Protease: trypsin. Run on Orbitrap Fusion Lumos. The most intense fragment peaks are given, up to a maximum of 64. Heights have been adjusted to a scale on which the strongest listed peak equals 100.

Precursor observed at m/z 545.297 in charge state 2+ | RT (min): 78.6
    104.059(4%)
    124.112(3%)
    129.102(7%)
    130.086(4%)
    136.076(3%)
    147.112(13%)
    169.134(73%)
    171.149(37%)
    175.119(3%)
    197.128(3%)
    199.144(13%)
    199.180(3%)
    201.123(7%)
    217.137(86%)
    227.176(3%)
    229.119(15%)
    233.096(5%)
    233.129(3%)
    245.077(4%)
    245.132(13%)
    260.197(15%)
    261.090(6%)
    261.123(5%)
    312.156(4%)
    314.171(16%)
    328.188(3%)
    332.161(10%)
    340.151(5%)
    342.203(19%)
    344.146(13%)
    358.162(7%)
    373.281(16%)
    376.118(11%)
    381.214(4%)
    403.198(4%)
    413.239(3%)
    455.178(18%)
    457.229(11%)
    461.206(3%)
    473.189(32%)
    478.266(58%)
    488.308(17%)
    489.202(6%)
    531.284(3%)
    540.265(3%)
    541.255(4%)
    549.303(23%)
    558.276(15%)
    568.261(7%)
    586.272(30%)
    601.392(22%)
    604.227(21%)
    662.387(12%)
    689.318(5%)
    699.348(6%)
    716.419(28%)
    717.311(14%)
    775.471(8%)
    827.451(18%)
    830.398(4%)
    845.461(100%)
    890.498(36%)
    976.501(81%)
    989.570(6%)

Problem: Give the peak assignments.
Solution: {"y1-H2O": 129.102, "y1-NH3": 130.086, "y1": 147.112, "internal-LI-CO": 199.180, "internal-DI-CO": 201.123, "a2": 217.137, "internal-LI": 227.176, "internal-DI": 229.119, "internal-ME-CO": 233.096, "internal-ED": 245.077, "b2": 245.132, "y2": 260.197, "internal-ME": 261.090, "internal-EDI-H2O": 340.151, "internal-IDL": 342.203, "internal-DID": 344.146, "internal-EDI": 358.162, "y3": 373.281, "internal-MED": 376.118, "internal-DIDL": 457.229, "a4": 461.206, "internal-EDID": 473.189, "y4": 488.308, "b4": 489.202, "y5": 601.392, "a6": 689.318, "y6": 716.419, "b6": 717.311, "y7-H2O": 827.451, "b7": 830.398, "y7": 845.461, "y8": 976.501}

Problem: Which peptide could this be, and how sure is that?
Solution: IMEDIDLIK [0.99]
Likely interfering peptide: VVDLLAPYAK (2+, m/z 544.82): b2 199.144, b3 314.171, y3 381.214, y4 478.266, y5 549.303, y6 662.387, y7 775.471, y8 890.498, y9 989.570